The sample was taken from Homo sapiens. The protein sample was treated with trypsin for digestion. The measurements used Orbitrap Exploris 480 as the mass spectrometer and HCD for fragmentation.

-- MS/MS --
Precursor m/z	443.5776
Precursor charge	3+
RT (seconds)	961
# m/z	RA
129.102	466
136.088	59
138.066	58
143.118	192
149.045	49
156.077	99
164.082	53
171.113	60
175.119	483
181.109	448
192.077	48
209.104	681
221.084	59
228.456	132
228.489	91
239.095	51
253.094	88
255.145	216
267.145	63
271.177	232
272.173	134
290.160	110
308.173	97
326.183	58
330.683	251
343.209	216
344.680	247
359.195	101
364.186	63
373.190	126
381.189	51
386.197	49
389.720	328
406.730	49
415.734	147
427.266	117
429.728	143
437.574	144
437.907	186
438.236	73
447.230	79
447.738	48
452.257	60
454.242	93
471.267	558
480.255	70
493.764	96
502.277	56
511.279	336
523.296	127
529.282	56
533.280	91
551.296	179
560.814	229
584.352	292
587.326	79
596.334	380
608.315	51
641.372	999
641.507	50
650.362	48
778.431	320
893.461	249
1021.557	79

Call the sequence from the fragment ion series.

The precursor is at m/z 443.5776, its charge is 3+, and its neutral mass is 1327.711 Da.

y series, read from the C-terminus, beginning at water plus a proton (19.018):
y1 175.119: +156.101 = R
y2 272.173: +97.054 = P
y3 343.209: +71.036 = A
y4 471.267: +128.058 = Q
y5 584.352: +113.085 = L/I
y6 641.372: +57.020 = G
y7 778.431: +137.059 = H
y8 893.461: +115.030 = D
y9 1021.557: +128.096 = K
Spacing between the final y ion and MH+: 307.16 = an unassigned stretch

b ions in order from the N-terminus, measured from a proton (1.007):
b2 209.104: +208.097 = a gap, perhaps A + H
b3 308.173: +99.069 = V
b5 551.296: +243.123 = a gap, perhaps D + K, or R + S

Putting the steps together: [208.097]VKDHGLQAPR. This is not a full sequence. L = Leu or Ile.

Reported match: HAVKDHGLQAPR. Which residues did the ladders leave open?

HA weighs 208.096, for the gap of 208.097.
Its calculated mass is 1327.711 Da, and the precursor gives 1327.711.

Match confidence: 99%
Peak identities:
  143.118 internal AV-CO
  171.113 internal AV
  175.119 y1
  181.109 a2
  209.104 b2
  253.094 internal DH
  255.145 y2-NH3
  267.145 b5-H2O++
  272.173 y2
  290.160 b3-H2O
  308.173 b3
  326.183 y3-NH3
  343.209 y3
  344.680 b6++
  364.186 b7-H2O++
  373.190 b7++
  381.189 internal KDH
  389.720 y7++
  429.728 b8++
  437.574 precursor-H2O+++
  437.907 precursor-NH3+++
  447.230 y8++
  454.242 y4-NH3
  471.267 y4
  480.255 internal VKDH
  493.764 b9++
  502.277 y9-H2O++
  511.279 y9++
  523.296 a5
  529.282 b10++
  533.280 b5-H2O
  551.296 b5
  560.814 y10++
  584.352 y5
  587.326 y11-H2O++
  596.334 y11++
  641.372 y6
  778.431 y7
  893.461 y8
  1021.557 y9